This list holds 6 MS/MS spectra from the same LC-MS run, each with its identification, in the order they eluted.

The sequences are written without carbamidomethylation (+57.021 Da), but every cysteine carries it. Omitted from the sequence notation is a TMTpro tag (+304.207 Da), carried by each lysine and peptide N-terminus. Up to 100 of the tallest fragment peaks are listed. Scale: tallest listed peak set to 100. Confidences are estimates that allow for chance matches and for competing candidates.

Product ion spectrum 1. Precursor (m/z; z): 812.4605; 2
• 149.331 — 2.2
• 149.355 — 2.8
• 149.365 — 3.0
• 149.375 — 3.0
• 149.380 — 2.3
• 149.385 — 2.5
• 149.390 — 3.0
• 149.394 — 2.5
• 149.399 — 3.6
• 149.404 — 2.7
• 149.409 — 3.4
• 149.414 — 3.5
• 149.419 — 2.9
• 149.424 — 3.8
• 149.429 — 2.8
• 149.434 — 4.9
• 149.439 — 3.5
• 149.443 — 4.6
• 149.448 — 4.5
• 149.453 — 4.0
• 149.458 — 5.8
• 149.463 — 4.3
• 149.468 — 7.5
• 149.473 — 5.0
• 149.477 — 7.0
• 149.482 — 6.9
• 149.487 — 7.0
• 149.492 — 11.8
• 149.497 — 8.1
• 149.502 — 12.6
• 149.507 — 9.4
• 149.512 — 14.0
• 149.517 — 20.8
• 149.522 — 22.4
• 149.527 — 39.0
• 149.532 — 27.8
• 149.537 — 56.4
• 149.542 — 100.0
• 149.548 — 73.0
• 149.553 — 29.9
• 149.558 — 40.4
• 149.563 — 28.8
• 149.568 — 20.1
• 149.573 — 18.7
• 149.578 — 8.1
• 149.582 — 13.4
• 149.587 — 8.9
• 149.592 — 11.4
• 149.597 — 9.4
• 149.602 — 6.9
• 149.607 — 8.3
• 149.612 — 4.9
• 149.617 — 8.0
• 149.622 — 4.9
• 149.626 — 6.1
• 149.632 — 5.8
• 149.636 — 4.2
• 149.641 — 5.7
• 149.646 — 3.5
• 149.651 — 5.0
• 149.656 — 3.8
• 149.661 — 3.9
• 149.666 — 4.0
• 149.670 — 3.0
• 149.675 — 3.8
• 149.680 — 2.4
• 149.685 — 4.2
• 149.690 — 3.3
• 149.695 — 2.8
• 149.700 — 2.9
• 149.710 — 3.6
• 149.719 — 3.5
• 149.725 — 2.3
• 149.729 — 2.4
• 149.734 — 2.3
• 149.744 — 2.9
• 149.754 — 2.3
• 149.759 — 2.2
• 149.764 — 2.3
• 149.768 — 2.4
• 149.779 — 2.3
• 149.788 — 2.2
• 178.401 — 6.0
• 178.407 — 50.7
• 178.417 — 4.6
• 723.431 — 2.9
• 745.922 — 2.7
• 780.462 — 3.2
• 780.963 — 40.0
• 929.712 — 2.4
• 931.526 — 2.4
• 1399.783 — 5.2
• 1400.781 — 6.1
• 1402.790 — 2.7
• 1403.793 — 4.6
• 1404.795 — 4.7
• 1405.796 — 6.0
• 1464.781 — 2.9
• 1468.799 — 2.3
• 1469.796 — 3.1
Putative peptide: M(+15.99)LQHAASNK, good, 90%
Fragment ions: 723.431 y4, 780.462 precursor-CH4SO^2+, 931.526 y6

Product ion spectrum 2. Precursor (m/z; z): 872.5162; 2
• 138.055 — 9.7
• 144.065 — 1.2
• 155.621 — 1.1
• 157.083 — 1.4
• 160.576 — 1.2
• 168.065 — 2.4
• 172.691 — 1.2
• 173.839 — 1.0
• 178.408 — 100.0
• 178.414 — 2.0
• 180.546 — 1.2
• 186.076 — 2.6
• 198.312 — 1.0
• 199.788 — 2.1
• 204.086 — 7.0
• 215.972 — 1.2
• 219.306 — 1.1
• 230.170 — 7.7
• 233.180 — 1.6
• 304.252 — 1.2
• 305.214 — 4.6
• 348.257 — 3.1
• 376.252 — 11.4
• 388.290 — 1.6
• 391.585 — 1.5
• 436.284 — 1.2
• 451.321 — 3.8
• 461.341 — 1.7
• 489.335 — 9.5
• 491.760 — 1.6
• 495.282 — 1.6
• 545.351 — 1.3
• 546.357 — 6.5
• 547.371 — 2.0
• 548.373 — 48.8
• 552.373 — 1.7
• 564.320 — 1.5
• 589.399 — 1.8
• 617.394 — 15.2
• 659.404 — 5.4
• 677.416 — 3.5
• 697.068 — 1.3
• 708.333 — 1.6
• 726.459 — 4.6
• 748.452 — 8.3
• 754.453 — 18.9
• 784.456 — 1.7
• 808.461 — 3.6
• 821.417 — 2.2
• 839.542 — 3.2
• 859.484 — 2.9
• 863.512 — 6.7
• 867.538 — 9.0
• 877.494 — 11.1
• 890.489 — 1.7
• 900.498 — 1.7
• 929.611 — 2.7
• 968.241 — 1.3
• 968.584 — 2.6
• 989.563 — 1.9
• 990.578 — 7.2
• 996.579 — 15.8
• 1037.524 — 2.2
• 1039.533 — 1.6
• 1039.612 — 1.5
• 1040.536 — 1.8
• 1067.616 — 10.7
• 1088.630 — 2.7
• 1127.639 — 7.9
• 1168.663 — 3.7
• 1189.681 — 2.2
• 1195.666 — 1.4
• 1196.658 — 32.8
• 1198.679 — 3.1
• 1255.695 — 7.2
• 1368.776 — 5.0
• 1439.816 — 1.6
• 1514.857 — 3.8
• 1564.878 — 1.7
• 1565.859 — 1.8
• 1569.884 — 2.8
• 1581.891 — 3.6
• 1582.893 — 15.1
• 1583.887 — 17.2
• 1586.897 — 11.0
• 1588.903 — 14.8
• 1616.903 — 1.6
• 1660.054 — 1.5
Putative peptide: ALGAHLEAEPK, firm, 99%
Fragment ions: 305.214 cleaved tag, 348.257 a1, 376.252 b1, 451.321 y1, 461.341 a2, 489.335 b2, 546.357 b3, 548.373 y2, 564.320 y7^2+, 589.399 a4, 617.394 b4, 659.404 y3-H2O, 677.416 y3, 726.459 a5, 748.452 y4, 754.453 b5, 839.542 a6, 859.484 y5-H2O, 863.512 precursor-H2O^2+, 867.538 b6, 877.494 y5, 968.584 a7, 990.578 y6, 996.579 b7, 1067.616 b8, 1127.639 y7, 1168.663 a9, 1196.658 b9, 1198.679 y8, 1255.695 y9, 1368.776 y10

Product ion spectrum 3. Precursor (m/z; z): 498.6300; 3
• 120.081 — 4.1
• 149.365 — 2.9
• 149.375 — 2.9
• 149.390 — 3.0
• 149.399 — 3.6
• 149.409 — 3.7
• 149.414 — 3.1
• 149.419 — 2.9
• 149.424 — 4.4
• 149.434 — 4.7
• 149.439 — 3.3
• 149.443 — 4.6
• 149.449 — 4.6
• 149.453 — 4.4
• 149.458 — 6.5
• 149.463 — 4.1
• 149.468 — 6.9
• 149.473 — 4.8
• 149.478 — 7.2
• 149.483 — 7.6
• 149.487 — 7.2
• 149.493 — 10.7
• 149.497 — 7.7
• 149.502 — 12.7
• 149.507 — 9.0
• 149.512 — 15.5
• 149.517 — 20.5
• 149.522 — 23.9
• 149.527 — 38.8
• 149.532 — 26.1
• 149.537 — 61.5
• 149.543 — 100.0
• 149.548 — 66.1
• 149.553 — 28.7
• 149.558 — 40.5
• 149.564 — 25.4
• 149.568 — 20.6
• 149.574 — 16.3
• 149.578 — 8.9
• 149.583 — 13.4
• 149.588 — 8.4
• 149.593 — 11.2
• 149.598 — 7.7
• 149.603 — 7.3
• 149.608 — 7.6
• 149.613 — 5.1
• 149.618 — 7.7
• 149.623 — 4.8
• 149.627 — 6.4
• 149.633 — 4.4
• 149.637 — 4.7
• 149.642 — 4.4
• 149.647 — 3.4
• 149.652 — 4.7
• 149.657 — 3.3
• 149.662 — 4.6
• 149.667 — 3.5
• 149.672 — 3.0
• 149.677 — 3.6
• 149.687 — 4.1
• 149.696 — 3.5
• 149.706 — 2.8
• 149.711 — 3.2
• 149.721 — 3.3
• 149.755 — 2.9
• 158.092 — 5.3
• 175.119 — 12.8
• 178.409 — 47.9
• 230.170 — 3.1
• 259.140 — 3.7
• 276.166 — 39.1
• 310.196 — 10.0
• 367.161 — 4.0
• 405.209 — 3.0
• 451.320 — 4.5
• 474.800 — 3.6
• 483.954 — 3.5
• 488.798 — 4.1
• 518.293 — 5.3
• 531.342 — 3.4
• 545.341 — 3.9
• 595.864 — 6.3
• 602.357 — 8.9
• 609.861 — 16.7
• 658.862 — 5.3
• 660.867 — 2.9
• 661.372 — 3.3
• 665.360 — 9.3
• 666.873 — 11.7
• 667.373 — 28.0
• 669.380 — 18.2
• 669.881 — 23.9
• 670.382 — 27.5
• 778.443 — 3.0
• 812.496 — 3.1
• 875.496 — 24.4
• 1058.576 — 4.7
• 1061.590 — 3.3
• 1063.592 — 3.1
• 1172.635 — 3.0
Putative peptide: GTRPLFLETR, good, 90%
Fragment ions: 120.081 immonium F, 158.092 y1-NH3, 175.119 y1, 259.140 y2-NH3, 276.166 y2, 310.196 b3^2+, 405.209 y3, 488.798 b6^2+, 518.293 y4, 545.341 b7^2+, 602.357 b3-NH3, 609.861 b8^2+, 665.360 y5, 778.443 y6, 812.496 b5-NH3, 875.496 y7

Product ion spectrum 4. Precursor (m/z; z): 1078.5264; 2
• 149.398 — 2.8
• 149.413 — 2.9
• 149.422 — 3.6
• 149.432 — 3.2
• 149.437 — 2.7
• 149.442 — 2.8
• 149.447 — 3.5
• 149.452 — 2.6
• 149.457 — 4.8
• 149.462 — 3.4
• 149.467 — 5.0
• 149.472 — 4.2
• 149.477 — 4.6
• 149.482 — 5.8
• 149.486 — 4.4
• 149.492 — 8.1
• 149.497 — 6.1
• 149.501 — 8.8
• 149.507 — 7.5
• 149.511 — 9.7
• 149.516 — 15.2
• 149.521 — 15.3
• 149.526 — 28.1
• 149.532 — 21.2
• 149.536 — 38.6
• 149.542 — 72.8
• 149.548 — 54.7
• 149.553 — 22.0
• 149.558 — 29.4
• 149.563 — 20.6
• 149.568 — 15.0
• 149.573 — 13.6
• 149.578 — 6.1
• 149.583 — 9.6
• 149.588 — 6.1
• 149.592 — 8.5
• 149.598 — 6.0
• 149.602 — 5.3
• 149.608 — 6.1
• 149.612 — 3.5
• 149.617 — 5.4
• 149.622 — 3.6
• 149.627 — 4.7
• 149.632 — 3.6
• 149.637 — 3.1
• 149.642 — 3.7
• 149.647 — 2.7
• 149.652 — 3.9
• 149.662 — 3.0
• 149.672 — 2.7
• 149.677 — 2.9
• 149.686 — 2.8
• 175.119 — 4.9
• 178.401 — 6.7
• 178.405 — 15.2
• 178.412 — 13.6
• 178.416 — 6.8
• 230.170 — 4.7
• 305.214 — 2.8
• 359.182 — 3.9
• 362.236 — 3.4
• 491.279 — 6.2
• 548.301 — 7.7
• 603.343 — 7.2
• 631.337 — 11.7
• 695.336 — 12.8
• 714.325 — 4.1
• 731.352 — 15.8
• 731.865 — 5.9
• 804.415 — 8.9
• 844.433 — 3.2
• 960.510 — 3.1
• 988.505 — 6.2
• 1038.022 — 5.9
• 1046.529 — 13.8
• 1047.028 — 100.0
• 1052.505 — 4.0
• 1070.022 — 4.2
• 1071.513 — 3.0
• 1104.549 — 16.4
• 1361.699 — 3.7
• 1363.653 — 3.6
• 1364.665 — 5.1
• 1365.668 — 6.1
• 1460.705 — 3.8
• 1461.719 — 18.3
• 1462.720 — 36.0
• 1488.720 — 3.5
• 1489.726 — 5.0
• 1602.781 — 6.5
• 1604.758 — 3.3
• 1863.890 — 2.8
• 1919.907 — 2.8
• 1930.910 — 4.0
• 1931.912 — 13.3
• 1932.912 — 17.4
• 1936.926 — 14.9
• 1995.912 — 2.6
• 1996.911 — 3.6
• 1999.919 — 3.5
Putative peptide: GEGM(+15.99)PPYPYLPGICER, good, 90%
Fragment ions: 175.119 y1, 305.214 cleaved tag, 362.236 b1, 491.279 b2, 548.301 b3, 631.337 b4-CH4SO, 695.336 b4, 714.325 y6-NH3, 731.352 y6, 844.433 y7, 988.505 b7-CH4SO, 1046.529 precursor-CH4SO^2+, 1052.505 b7, 1070.022 precursor-NH3^2+, 1104.549 y9, 1361.699 b10-CH4SO, 1364.665 y11, 1365.668 y11 isotope, 1461.719 y12

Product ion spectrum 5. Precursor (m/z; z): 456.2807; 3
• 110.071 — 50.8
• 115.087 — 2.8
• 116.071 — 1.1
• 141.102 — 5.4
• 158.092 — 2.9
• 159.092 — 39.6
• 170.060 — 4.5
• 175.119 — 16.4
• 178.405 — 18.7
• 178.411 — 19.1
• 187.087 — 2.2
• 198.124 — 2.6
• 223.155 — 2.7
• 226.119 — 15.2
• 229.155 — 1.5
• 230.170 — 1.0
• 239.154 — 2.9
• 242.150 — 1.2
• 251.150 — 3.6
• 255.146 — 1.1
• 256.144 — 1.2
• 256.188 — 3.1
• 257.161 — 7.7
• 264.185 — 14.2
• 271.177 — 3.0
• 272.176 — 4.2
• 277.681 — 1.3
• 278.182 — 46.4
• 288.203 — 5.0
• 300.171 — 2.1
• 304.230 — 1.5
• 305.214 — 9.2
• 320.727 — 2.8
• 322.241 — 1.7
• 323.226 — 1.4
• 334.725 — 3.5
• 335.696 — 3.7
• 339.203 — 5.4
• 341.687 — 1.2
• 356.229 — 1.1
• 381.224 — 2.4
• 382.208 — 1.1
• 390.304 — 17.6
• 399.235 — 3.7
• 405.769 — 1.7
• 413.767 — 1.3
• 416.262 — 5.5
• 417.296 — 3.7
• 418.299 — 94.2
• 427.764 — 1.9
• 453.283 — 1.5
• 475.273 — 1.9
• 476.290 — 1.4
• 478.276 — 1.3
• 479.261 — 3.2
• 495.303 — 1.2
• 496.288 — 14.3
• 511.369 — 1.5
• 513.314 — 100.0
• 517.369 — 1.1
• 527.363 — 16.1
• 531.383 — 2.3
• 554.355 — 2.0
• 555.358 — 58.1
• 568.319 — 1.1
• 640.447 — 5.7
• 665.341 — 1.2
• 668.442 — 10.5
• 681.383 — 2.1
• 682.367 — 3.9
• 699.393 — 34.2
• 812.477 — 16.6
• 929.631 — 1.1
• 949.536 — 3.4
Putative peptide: LHLWPQLR, firm, 99%
Fragment ions: 110.071 immonium H, 158.092 y1-NH3, 159.092 immonium W, 175.119 y1, 198.124 internal-PQ-CO, 223.155 internal-HL-CO, 226.119 internal-PQ, 242.150 internal-QL, 251.150 internal-HL, 257.161 y4^2+, 271.177 y2-NH3, 272.176 internal-LW-CO, 278.182 b2^2+, 288.203 y2, 300.171 internal-LW, 305.214 cleaved tag, 334.725 b3^2+, 339.203 internal-PQL, 341.687 y5-NH3^2+, 390.304 a1, 399.235 y3-NH3, 416.262 y3, 418.299 b1, 427.764 b4^2+, 475.273 y7^2+, 476.290 b5^2+, 495.303 y4-H2O, 496.288 y4-NH3, 513.314 y4, 527.363 a2, 555.358 b2, 640.447 a3, 668.442 b3, 682.367 y5-NH3, 699.393 y5, 812.477 y6, 949.536 y7

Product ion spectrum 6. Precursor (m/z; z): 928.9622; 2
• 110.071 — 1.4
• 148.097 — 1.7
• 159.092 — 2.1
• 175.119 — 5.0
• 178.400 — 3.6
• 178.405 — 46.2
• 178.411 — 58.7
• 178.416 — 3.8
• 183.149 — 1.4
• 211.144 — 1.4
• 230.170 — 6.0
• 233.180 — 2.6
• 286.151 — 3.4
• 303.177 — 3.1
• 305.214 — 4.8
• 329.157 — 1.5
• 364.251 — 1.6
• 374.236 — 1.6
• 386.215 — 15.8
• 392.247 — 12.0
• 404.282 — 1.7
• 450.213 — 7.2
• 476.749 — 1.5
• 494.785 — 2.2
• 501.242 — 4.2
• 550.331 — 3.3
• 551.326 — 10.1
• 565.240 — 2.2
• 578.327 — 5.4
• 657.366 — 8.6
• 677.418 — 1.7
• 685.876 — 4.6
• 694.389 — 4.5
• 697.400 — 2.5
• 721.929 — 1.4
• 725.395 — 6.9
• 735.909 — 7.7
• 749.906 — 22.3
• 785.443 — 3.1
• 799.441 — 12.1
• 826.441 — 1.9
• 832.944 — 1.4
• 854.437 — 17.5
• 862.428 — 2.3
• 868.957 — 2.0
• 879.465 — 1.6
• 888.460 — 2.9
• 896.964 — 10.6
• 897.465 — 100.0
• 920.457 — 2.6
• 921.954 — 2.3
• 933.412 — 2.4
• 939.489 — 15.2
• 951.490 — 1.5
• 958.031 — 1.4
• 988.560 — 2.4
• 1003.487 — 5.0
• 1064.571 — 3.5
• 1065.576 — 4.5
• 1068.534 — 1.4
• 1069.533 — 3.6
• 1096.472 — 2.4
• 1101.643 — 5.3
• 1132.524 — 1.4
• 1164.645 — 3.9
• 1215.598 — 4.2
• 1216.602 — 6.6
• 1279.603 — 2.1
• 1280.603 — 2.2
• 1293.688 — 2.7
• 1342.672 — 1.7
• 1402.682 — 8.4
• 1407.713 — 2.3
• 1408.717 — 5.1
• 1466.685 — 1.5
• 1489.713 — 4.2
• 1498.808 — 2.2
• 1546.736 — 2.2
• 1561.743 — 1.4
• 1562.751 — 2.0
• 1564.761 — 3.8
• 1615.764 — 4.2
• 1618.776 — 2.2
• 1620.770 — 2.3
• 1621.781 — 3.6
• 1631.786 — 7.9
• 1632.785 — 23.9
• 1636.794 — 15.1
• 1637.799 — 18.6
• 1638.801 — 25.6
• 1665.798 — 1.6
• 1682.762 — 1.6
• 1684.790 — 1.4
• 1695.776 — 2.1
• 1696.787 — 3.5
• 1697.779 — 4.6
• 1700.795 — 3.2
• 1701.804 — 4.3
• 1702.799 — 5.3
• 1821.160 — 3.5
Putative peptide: SWFEPLVEDM(+15.99)QR, good, 90%
Fragment ions: 159.092 immonium W, 175.119 y1, 286.151 y2-NH3, 303.177 y2, 305.214 cleaved tag, 364.251 a1, 386.215 y3-CH4SO, 392.247 b1, 450.213 y3, 501.242 y4-CH4SO, 550.331 a2, 565.240 y4, 578.327 b2, 697.400 a3, 725.395 b3, 826.441 a4, 854.437 b4, 896.964 precursor-CH4SO^2+, 920.457 precursor-NH3^2+, 939.489 y8-CH4SO, 951.490 b5, 1003.487 y8, 1064.571 b6, 1065.576 b6 isotope, 1068.534 y9-CH4SO, 1132.524 y9, 1215.598 y10-CH4SO, 1279.603 y10, 1280.603 y10 isotope, 1407.713 b9

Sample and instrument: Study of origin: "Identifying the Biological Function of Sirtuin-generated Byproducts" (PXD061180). Sample origin: Homo sapiens. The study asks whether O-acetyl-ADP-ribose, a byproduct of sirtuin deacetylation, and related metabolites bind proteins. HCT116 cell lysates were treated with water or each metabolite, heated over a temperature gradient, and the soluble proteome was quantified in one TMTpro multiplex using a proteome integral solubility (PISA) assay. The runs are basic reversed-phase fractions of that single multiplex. Conditions of this sample: strain: HCT116; material: cell lysate; extract: soluble fraction after 48-58 °C heat gradient; multiplexed treatments: water control, O-acetyl-ADP-ribose, ADP-ribose, nicotinamide, NAD, AMP (1 mM each). The proteins underwent trypsin digestion. For these measurements the instrument was Orbitrap Fusion Lumos and fragmentation was done by HCD.